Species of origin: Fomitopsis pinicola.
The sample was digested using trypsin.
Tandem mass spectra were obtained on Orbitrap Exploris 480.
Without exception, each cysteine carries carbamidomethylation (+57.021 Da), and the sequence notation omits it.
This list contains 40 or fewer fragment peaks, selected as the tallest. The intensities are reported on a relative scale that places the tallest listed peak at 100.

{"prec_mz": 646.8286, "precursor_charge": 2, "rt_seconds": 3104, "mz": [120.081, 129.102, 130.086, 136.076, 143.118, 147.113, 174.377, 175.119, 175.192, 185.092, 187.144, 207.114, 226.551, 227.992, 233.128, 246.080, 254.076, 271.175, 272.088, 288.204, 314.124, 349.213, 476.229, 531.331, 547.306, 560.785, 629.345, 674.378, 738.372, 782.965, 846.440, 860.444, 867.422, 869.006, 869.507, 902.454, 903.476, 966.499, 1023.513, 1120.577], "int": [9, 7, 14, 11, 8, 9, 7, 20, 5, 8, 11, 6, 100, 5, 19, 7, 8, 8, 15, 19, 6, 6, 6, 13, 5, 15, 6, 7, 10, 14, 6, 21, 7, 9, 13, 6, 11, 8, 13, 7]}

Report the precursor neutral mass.
Result 1291.643 Da; calc: (m/z − 1.00728) × 2.

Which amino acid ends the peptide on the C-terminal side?
R = arginine.

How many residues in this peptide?
The peptide is 12 residues long.

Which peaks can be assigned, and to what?
175.119 is y1 +R; 288.204 is y2 +L; 674.378 is y6; 860.444 is y8 +GE; 1023.513 is y9 +Y; 1120.577 is y10 +P; 560.785 is y10 2+; 271.175 is y2-NH3; 136.076 is imm. Y

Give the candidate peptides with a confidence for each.
ATPYGETLGDLR (prob. 99%)

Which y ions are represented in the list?
y1, y2, y6, y8, y9 and y10.